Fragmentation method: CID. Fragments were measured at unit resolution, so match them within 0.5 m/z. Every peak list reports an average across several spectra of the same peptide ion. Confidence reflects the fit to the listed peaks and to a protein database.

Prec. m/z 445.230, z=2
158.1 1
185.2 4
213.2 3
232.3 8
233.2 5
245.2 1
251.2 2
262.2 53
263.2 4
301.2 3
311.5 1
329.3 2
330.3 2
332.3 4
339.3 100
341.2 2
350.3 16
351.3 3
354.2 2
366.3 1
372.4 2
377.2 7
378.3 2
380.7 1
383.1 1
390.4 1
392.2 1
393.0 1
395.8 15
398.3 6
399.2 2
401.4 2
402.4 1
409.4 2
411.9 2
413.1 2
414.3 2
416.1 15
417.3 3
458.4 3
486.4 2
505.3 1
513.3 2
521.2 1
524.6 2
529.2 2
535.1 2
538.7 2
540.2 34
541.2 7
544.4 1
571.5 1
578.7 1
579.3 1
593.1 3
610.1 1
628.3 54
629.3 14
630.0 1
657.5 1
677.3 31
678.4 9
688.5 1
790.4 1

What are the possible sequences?
VLHYDSR (99%)

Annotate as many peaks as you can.
- y(5)²⁺, 339.3
- b(5), 628.3
- y(2), 262.2
- y(4), 540.2
- y(5), 677.3
- b(3), 350.3
- y(6)²⁺, 395.8
- b(5) M+1, 629.3
- y(5) M+1, 678.4
- y(3), 377.2
- y(4) M+1, 541.2
- a(2), 185.2
- b(3)-H2O, 332.3
- b(3) M+1, 351.3
- b(2), 213.2
- b(4), 513.3
- y(3) M+1, 378.3

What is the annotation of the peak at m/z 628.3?
The ion b(5) gives the peak at m/z 628.3; it corresponds to the first 5 residues (VLHYD), charge 1+.

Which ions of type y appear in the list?
y2, y3, y4, y5 and y6.

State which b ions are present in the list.
b2, b3, b4 and b5.